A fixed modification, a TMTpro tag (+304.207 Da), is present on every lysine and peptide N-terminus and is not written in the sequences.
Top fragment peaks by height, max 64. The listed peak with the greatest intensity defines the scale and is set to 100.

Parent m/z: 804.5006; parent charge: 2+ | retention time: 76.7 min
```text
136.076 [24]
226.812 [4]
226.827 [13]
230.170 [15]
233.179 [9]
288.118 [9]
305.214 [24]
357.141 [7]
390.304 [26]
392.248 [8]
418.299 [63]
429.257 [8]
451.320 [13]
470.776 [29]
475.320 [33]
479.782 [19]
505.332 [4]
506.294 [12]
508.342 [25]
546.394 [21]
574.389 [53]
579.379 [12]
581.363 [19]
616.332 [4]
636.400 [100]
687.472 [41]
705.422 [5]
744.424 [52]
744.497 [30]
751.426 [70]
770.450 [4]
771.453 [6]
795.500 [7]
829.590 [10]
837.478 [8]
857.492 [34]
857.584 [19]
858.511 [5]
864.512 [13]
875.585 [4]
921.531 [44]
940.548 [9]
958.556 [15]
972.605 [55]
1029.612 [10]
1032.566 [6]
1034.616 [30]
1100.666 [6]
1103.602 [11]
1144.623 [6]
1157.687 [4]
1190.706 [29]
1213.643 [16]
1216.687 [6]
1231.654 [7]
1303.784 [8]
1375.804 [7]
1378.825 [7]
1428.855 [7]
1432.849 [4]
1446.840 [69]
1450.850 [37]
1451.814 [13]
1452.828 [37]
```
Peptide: IGVLGLN[+0.9840]GAGK
Confidence: firm, 99%
Molecular formula: C60[13C]14H128N14[15N]4O20 | Calculated monoisotopic mass: 1606.9903 Da | Precursor mass error: -2.3 ppm | Explained intensity: 55% | Bond coverage: 10 of 10 | Observed mass: 1606.987 Da
Matched peaks:
```text
136.076 [24] unknown
226.812 [4] unknown
226.827 [13] unknown
230.170 [15] unknown
233.179 [9] unknown
288.118 [9] unknown
305.214 [24] tag ion
357.141 [7] unknown
390.304 [26] a1
392.248 [8] unknown
418.299 [63] b1
429.257 [8] unknown
451.320 [13] y1
470.776 [29] unknown
475.320 [33] b2
479.782 [19] unknown
505.332 [4] unknown
506.294 [12] unknown
508.342 [25] y2
546.394 [21] a3
574.389 [53] b3
579.379 [12] y3
581.363 [19] unknown
616.332 [4] unknown
636.400 [100] y4
687.472 [41] b4
705.422 [5] unknown
744.424 [52] unknown
744.497 [30] b5
751.426 [70] y5
770.450 [4] unknown
771.453 [6] unknown
795.500 [7] parent-18^2
829.590 [10] unknown
837.478 [8] unknown
857.492 [34] unknown
857.584 [19] b6
858.511 [5] unknown
864.512 [13] y6
875.585 [4] unknown
921.531 [44] y7
940.548 [9] unknown
958.556 [15] unknown
972.605 [55] b7
1029.612 [10] unknown
1032.566 [6] unknown
1034.616 [30] y8
1100.666 [6] b9
1103.602 [11] unknown
1144.623 [6] unknown
1157.687 [4] b10
1190.706 [29] y10
1213.643 [16] unknown
1216.687 [6] unknown
1231.654 [7] unknown
1303.784 [8] unknown
1375.804 [7] unknown
1378.825 [7] unknown
1428.855 [7] unknown
1432.849 [4] unknown
1446.840 [69] unknown
1450.850 [37] unknown
1451.814 [13] unknown
1452.828 [37] unknown
```

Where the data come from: Proteins were proteolysed with trypsin. Acquisition instrument: Orbitrap Fusion Lumos.